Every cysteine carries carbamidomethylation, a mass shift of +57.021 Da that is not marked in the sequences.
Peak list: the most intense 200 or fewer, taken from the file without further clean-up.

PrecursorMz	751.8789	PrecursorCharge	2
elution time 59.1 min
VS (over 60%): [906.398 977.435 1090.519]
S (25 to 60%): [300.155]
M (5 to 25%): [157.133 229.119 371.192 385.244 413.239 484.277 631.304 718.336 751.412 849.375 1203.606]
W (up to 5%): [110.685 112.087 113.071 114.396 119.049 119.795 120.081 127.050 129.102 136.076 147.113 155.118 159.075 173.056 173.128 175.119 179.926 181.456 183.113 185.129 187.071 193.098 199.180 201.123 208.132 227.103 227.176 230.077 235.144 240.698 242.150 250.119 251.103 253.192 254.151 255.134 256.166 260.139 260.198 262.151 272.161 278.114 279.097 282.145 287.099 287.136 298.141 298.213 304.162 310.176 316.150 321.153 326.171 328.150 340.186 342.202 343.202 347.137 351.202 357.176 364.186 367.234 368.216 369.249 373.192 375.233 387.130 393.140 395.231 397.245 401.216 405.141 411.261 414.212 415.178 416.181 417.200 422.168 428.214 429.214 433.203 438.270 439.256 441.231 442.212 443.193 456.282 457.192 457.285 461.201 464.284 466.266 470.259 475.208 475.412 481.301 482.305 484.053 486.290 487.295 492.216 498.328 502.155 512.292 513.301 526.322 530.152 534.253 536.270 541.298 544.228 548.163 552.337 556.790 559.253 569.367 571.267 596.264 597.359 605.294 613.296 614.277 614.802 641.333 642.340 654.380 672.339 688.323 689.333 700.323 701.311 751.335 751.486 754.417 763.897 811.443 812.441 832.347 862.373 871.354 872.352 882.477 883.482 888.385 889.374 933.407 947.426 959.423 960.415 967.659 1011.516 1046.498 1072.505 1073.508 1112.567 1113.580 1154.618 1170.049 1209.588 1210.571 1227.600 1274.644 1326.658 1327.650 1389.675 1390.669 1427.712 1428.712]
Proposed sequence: IDAIIAGMSPTEER (0.99)
Monoisotopic mass: 1501.7446 Da
Precursor error: -0.9 ppm
Bonds covered: 13 of 13
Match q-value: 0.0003
Measured neutral mass: 1501.743 Da
Assignments:
mz,ion
112.087,Imm-R-NH3
157.133,AI-CO internal
159.075,DA-CO internal
175.119,y1
185.129,AI internal
187.071,DA internal
199.180,II-CO internal
201.123,a2
227.176,II internal
229.119,b2
242.150,IAG internal
272.161,a3
282.145,b3-H2O
287.136,y2-NH3
298.213,AII internal
300.155,b3
304.162,y2
328.150,PTE internal
347.137,AGMS internal
369.249,AIIA internal
373.192,IAGM internal
385.244,a4
395.231,b4-H2O
413.239,b4
433.203,y3
457.192,PTEE internal
498.328,a5
526.322,b5
534.253,y4
569.367,a6
597.359,b6
613.296,y5-H2O
614.277,y5-NH3
631.304,y5
654.380,b7
700.323,y6-H2O
701.311,y6-NH3
718.336,y6
832.347,y7-NH3
849.375,y7
888.385,y8-H2O
889.374,y8-NH3
906.398,y8
959.423,y9-H2O
960.415,y9-NH3
977.435,y9
1072.505,y10-H2O
1073.508,y10-H2O isotope
1090.519,y10
1203.606,y11
1274.644,y12
1389.675,y13
1390.669,y13 isotope

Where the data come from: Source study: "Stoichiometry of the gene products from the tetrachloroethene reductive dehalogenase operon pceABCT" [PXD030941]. enzyme=trypsin. The instrument in this experiment was Orbitrap Exploris 480.